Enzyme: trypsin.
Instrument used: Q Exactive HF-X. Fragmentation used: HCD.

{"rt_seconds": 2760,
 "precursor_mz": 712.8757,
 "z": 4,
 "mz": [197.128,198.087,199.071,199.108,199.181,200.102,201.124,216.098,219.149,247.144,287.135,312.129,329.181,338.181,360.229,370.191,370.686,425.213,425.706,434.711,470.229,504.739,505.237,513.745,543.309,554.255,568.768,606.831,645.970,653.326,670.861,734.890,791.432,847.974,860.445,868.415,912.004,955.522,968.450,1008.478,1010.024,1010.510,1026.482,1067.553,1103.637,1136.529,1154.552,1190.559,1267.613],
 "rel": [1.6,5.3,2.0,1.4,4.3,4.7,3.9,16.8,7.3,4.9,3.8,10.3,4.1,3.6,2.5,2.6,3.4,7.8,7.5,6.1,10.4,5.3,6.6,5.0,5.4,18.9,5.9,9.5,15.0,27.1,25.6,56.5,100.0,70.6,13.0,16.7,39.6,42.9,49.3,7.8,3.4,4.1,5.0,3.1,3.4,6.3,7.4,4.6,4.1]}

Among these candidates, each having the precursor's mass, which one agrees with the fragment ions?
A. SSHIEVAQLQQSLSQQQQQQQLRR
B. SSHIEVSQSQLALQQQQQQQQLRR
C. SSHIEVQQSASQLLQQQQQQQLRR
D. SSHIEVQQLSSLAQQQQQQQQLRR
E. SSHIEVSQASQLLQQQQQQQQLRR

Chosen: E (SSHIEVSQASQLLQQQQQQQQLRR). Tally of matched b and y ions: 6 for A, 12 for B, 8 for C, 7 for D and 19 for E.

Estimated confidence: very high
Fragment matches: 606.831 = y9(2+); 670.861 = y10(2+); 734.890 = y11(2+); 791.432 = y12(2+); 847.974 = y13(2+); 912.004 = y14(2+); 955.522 = y15(2+); 312.129 = b3; 425.213 = b4; 554.255 = b5; 653.326 = b6; 370.686 = b7(2+); 868.415 = b8; 434.711 = b8(2+); 470.229 = b9(2+); 1026.482 = b10; 513.745 = b10(2+); 1154.552 = b11; 1267.613 = b12; 425.706 = b8-H2O(2+); 1008.478 = b10-H2O; 504.739 = b10-H2O(2+); 505.237 = b10-NH3(2+); 1136.529 = b11-H2O; 568.768 = b11-H2O(2+); 198.087 = internal SQ-H2O; 200.102 = internal QA; 216.098 = internal SQ; 287.135 = internal SQA; 329.181 = internal SQL; 338.181 = internal SHI